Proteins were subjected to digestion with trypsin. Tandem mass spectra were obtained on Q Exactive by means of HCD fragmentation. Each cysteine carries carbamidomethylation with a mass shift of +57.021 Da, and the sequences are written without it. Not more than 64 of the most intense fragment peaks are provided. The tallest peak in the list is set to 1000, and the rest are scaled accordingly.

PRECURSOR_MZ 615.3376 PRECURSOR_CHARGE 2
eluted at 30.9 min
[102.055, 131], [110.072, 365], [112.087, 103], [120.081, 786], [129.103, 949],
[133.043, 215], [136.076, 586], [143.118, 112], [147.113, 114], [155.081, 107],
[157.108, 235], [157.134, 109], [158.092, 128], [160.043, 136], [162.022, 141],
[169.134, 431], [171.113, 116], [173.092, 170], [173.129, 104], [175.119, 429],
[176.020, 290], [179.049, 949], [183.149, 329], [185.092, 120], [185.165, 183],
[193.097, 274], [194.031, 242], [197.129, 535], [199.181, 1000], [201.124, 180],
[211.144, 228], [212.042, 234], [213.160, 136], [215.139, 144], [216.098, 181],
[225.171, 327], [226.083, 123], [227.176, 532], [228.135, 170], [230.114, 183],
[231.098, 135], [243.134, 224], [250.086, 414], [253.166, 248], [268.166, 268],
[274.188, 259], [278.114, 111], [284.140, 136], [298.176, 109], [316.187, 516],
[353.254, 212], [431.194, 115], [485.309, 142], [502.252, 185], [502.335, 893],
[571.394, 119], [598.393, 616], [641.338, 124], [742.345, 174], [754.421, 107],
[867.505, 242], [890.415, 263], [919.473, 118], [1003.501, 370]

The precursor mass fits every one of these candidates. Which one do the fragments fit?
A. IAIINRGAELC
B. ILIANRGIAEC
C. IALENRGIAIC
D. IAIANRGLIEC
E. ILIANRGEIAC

E
In terms of matched b and y ions, the counts are 1 for A, 5 for B, 3 for C, 1 for D and 7 for E.

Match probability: 99%
Assignments: 179.049 y1 | 250.086 y2 | 890.415 y8 | 1003.501 y9 | 502.252 y9++ | 227.176 b2 | 867.505 b8 | 199.181 a2 | 102.055 immonium E | 112.087 immonium R-NH3 | 133.043 immonium C(cam)